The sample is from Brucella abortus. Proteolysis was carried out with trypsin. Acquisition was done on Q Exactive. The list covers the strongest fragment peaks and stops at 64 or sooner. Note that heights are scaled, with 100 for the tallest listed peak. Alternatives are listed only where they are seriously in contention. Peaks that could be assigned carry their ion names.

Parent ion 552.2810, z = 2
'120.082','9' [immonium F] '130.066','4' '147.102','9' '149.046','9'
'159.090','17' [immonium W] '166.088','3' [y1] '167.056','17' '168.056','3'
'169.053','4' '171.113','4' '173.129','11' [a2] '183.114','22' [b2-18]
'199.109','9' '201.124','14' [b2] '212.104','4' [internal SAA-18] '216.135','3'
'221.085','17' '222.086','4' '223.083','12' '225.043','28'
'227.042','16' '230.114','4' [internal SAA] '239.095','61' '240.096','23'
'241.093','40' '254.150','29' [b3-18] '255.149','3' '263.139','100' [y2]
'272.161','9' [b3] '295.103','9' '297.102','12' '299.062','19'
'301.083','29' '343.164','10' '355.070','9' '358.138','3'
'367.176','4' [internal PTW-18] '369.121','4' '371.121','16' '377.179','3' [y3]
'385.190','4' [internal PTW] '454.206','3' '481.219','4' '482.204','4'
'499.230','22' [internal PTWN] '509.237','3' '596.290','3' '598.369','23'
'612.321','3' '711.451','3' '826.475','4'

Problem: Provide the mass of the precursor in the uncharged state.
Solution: It is 1102.547 Da, since (m/z − 1.00728) × 2 gives that value.

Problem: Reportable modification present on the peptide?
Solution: The answer is no.

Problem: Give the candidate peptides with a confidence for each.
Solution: LSAAPTWNPF
Probability: 98%
Also possible: n/a

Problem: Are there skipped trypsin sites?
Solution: Zero missed sites.